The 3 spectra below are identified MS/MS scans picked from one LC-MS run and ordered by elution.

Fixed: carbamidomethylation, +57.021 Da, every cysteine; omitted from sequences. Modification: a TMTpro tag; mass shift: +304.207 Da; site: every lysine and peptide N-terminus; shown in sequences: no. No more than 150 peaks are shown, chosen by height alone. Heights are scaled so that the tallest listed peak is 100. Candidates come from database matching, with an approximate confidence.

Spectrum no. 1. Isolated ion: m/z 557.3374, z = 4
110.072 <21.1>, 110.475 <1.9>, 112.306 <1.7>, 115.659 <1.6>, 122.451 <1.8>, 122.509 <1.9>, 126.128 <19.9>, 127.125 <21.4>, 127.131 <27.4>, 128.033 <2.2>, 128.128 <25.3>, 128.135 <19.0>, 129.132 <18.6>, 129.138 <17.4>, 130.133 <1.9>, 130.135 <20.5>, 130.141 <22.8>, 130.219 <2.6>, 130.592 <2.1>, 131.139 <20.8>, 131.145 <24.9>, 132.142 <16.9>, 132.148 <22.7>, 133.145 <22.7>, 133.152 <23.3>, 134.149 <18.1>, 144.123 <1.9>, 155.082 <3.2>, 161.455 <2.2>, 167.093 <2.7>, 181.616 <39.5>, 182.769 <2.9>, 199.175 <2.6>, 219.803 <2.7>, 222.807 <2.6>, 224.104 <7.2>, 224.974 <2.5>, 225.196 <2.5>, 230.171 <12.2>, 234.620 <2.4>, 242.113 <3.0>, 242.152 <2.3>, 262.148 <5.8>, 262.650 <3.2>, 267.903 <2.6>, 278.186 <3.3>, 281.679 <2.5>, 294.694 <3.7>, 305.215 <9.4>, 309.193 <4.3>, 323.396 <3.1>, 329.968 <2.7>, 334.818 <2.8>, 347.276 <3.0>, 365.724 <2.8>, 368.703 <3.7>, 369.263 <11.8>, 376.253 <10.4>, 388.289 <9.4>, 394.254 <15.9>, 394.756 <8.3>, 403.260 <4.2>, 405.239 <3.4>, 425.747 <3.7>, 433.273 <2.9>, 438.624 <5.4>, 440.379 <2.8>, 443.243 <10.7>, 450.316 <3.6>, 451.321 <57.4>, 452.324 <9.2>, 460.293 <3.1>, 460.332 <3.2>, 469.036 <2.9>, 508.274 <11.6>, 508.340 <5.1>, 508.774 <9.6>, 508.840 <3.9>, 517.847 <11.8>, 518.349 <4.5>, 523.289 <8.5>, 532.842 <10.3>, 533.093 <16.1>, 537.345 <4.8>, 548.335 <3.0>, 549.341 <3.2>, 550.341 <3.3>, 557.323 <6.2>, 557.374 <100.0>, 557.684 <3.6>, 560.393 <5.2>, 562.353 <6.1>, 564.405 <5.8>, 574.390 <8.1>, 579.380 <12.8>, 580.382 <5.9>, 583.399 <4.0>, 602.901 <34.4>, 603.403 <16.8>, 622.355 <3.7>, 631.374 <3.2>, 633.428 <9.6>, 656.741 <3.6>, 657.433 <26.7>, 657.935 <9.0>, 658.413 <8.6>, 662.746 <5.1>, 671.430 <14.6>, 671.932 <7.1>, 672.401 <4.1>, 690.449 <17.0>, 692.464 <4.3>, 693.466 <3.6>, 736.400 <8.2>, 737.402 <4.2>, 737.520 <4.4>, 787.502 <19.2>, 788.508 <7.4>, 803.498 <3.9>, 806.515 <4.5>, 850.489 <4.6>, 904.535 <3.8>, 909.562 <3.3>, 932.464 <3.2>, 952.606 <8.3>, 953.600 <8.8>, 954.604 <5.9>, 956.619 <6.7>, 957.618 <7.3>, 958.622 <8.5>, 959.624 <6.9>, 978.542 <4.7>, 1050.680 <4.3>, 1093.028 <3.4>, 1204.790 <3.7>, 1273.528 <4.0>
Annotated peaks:
451.32: y1
564.41: y2
443.24: y5 2+
737.52: b1
369.26: b1 2+
517.85: b4 2+
574.39: b5 2+
1204.79: b6
602.90: b6 2+
671.43: b7 2+
633.43: y3-H3PO4
690.45: y4-H3PO4
787.50: y5-H3PO4
394.25: y5-H3PO4 2+
736.40: y11-H2O 2+
532.84: prec-H3PO4 4+
110.07: imm H
305.22: intact tag
126.13: tag reporter
127.13: tag reporter
127.13: tag reporter
128.13: tag reporter
128.14: tag reporter
129.13: tag reporter
129.14: tag reporter
130.13: tag reporter
130.14: tag reporter
130.14: tag reporter
131.14: tag reporter
131.15: tag reporter
132.14: tag reporter
132.15: tag reporter
133.15: tag reporter
133.15: tag reporter
134.15: tag reporter
394.76: y5-H3PO4 2+ M+1
452.32: y1 M+1
518.35: b4 2+ M+1
533.09: prec-H3PO4 4+ M+1
603.40: b6 2+ M+1
671.93: b7 2+ M+1
788.51: y5-H3PO4 M+1
Candidate: KPISLGHPGS[Phospho]LK
Confidence: confident, 99%
Other possibilities: none close

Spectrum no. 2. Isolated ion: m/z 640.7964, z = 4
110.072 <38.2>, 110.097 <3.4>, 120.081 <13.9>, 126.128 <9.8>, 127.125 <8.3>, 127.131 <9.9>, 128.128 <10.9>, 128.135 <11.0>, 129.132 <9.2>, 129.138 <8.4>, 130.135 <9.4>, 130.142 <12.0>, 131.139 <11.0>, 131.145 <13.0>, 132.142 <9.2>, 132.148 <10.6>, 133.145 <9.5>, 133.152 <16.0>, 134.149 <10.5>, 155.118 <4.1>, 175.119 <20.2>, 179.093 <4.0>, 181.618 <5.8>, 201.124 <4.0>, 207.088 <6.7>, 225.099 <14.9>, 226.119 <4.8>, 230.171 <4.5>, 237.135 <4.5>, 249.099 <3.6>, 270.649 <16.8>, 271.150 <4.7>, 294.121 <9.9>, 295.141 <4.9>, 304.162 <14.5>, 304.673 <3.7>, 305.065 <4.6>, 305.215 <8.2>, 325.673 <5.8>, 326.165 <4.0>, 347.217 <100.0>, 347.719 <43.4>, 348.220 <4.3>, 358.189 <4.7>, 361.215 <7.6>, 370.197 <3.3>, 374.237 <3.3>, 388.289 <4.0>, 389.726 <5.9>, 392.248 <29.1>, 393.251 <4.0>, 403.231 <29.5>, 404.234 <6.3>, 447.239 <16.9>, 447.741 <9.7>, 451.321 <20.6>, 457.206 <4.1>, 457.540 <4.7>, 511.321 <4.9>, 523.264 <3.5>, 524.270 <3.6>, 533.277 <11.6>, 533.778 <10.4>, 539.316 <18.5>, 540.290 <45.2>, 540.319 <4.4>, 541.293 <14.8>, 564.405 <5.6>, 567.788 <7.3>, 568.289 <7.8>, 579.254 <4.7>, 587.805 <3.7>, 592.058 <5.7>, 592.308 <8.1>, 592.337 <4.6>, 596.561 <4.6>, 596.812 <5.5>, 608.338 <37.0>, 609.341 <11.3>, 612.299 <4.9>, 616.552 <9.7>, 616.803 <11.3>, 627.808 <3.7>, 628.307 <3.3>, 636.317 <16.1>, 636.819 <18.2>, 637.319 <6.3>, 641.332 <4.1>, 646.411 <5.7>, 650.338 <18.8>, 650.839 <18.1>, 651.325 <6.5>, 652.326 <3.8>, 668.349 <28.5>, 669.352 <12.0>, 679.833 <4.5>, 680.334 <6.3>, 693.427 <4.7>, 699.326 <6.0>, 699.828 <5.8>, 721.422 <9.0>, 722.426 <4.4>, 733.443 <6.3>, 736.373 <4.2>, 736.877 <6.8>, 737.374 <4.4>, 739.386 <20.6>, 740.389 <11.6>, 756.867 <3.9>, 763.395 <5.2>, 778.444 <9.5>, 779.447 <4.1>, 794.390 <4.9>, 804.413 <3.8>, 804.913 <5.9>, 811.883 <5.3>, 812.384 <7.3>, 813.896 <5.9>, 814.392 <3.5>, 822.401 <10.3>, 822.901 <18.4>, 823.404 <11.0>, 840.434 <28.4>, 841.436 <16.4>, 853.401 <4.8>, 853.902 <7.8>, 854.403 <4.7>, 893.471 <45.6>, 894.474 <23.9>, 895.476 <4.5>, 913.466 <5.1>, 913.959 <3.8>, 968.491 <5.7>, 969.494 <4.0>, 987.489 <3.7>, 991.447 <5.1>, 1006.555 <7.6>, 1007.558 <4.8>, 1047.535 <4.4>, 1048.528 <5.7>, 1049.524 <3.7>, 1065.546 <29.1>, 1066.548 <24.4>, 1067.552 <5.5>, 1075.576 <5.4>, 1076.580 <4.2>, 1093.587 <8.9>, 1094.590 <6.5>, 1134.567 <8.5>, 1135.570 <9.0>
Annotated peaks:
175.12: y1
304.16: y2
403.23: y3
540.29: y4
270.65: y4 2+
668.35: y5
739.39: y6
370.20: y6 2+
840.43: y7
968.49: y8
1065.55: y9
533.28: y9 2+
457.21: y11 3+
392.25: b1
539.32: b2
991.45: b6
523.26: y4-NH3
650.34: y5-H2O
651.33: y5-NH3
325.67: y5-H2O 2+
326.17: y5-NH3 2+
1047.54: y9-H2O
1048.53: y9-NH3
524.27: y9-H2O 2+
1134.57: y10-H3PO4
567.79: y10-H3PO4 2+
636.32: y11-H3PO4 2+
679.83: y12-H3PO4 2+
736.37: y13-H3PO4 2+
822.40: y15-H3PO4 2+
608.34: b3-H3PO4
721.42: b4-H3PO4
778.44: b5-H3PO4
893.47: b6-H3PO4
1006.56: b7-H3PO4
1093.59: b8-H3PO4
699.33: b10-H3PO4 2+
811.88: b12-H3PO4 2+
511.32: a2
201.12: internal LS
207.09: internal SH-H2O
225.10: internal SH
226.12: internal PQ
237.14: internal HV
305.07: internal HS[Phospho]
110.07: imm H
120.08: imm F
305.22: intact tag
126.13: tag reporter
127.13: tag reporter
127.13: tag reporter
128.13: tag reporter
128.14: tag reporter
129.13: tag reporter
129.14: tag reporter
130.14: tag reporter
130.14: tag reporter
131.14: tag reporter
131.15: tag reporter
132.14: tag reporter
132.15: tag reporter
133.15: tag reporter
133.15: tag reporter
134.15: tag reporter
271.15: y4 2+ M+1
393.25: b1 M+1
404.23: y3 M+1
457.54: y11 3+ M+1
533.78: y9 2+ M+1
540.32: b2 M+1
541.29: y4 M+1
568.29: y10-H3PO4 2+ M+1
609.34: b3-H3PO4 M+1
636.82: y11-H3PO4 2+ M+1
637.32: y11-H3PO4 2+ M+2
652.33: y5-NH3 M+1
669.35: y5 M+1
680.33: y12-H3PO4 2+ M+1
699.83: b10-H3PO4 2+ M+1
722.43: b4-H3PO4 M+1
736.88: y13-H3PO4 2+ M+1
737.37: y13-H3PO4 2+ M+2
740.39: y6 M+1
779.45: b5-H3PO4 M+1
812.38: b12-H3PO4 2+ M+1
822.90: y15-H3PO4 2+ M+1
823.40: y15-H3PO4 2+ M+2
841.44: y7 M+1
894.47: b6-H3PO4 M+1
895.48: b6-H3PO4 M+2
969.49: y8 M+1
1007.56: b7-H3PO4 M+1
1049.52: y9-NH3 M+1
1066.55: y9 M+1
1067.55: y9 M+2
1094.59: b8-H3PO4 M+1
1135.57: y10-H3PO4 M+1
Candidate: SFS[Phospho]LGDLSHS[Phospho]PQTAQHVER
Confidence: confident, 99%
Other possibilities: none close

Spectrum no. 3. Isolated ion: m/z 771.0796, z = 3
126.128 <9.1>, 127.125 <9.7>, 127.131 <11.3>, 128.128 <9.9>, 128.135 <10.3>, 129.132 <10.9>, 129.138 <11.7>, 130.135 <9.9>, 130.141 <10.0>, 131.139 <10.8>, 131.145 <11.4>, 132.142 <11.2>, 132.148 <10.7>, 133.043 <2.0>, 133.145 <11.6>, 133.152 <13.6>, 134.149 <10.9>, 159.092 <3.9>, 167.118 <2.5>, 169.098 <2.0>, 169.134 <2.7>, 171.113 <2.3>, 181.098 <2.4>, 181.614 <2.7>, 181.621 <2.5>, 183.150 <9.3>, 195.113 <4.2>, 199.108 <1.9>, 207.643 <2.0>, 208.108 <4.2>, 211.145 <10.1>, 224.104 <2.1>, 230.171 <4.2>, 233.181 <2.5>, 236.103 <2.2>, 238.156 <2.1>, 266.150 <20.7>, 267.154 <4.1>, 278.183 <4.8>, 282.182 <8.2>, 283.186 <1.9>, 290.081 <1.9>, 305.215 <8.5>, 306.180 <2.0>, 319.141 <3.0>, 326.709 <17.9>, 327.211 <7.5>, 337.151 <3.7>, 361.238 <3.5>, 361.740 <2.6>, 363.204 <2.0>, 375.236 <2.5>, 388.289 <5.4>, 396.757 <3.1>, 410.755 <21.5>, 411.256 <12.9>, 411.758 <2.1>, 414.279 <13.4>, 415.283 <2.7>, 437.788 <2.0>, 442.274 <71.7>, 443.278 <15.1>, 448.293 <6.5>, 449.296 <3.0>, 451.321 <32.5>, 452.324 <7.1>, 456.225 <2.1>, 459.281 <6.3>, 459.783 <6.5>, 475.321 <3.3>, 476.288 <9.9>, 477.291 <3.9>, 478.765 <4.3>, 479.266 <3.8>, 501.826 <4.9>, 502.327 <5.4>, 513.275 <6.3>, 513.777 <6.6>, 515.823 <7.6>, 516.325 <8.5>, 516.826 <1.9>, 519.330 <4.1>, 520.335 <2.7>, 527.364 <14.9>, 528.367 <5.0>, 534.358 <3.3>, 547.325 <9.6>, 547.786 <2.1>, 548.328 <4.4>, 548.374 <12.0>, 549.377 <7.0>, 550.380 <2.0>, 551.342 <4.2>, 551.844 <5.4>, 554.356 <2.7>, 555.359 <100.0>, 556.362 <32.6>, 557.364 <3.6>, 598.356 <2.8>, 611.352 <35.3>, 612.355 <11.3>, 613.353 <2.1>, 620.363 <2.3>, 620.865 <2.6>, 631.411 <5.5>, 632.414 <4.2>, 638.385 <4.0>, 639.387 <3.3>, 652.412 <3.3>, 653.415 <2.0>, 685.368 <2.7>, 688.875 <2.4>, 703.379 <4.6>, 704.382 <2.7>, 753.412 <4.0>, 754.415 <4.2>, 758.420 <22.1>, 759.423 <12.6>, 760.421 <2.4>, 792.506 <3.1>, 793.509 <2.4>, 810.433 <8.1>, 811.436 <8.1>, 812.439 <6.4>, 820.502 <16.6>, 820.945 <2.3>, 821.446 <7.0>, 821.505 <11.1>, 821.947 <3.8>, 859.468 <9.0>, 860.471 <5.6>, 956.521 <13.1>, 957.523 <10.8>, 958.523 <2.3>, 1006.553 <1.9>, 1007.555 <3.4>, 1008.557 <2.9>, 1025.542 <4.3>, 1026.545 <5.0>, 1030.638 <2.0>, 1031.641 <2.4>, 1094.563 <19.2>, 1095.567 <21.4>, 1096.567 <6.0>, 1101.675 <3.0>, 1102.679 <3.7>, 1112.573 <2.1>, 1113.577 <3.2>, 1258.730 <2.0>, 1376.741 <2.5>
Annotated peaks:
451.32: y1
611.35: y2
306.18: y2 2+
758.42: y3
859.47: y4
956.52: y5
478.77: y5 2+
442.27: b1
555.36: b2
278.18: b2 2+
652.41: b3
326.71: b3 2+
375.24: b4 2+
820.50: b5
410.76: b5 2+
459.28: b6 2+
1030.64: b7
515.82: b7 2+
1101.68: b8
551.34: b8 2+
1025.54: y6-H3PO4
513.28: y6-H3PO4 2+
1112.57: y7-H3PO4
414.28: a1
527.36: a2
792.51: a5
167.12: internal PP-CO
169.10: internal PA
171.11: internal PT-CO
181.10: internal PT-H2O
183.15: internal IP-CO
195.11: internal PP
199.11: internal PT
211.15: internal IP
266.15: internal PPA
282.18: internal APL
363.20: internal PPAP
476.29: internal PPAPL
547.33: internal PPAPLA
133.04: imm C(cam)
305.22: intact tag
126.13: tag reporter
127.13: tag reporter
127.13: tag reporter
128.13: tag reporter
128.14: tag reporter
129.13: tag reporter
129.14: tag reporter
130.14: tag reporter
130.14: tag reporter
131.14: tag reporter
131.15: tag reporter
132.14: tag reporter
132.15: tag reporter
133.15: tag reporter
133.15: tag reporter
134.15: tag reporter
267.15: internal PPA M+1
283.19: internal APL M+1
327.21: b3 2+ M+1
411.26: b5 2+ M+1
411.76: b5 2+ M+2
415.28: a1 M+1
443.28: b1 M+1
452.32: y1 M+1
459.78: b6 2+ M+1
477.29: internal PPAPL M+1
479.27: y5 2+ M+1
513.78: y6-H3PO4 2+ M+1
516.33: b7 2+ M+1
516.83: b7 2+ M+2
528.37: a2 M+1
548.33: internal PPAPLA M+1
551.84: b8 2+ M+1
556.36: b2 M+1
557.36: b2 M+2
612.36: y2 M+1
613.35: y2 M+2
653.42: b3 M+1
759.42: y3 M+1
760.42: y3 M+2
793.51: a5 M+1
821.51: b5 M+1
860.47: y4 M+1
957.52: y5 M+1
958.52: y5 M+2
1026.55: y6-H3PO4 M+1
1031.64: b7 M+1
1102.68: b8 M+1
Candidate: HIPPAPLASS[Phospho]PTFCK
Confidence: fairly confident, 95%
Other possibilities: none close

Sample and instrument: Material from Mus musculus was analysed. The study tests whether chronic continuous hypoxia (11% oxygen) prevents neurodegeneration in a mouse Parkinson's disease model made by intrastriatal injection of alpha-synuclein preformed fibrils, with alpha-synuclein monomer as the control. Substantia nigra proteomes and phosphoproteomes from four groups (monomer or fibril injection, each under normoxia or hypoxia) were quantified by TMTpro multiplexing. The sample: strain: C57BL/6J; material: substantia nigra; extract: phosphopeptide enrichment (Fe-NTA); method: TMTpro multiplex, Orbitrap LC-MS/MS; mixed conditions: alpha-synuclein monomer or preformed fibril injection, normoxia (21% oxygen) or hypoxia (11% oxygen). The proteins underwent trypsin digestion. Fragmentation technique: HCD.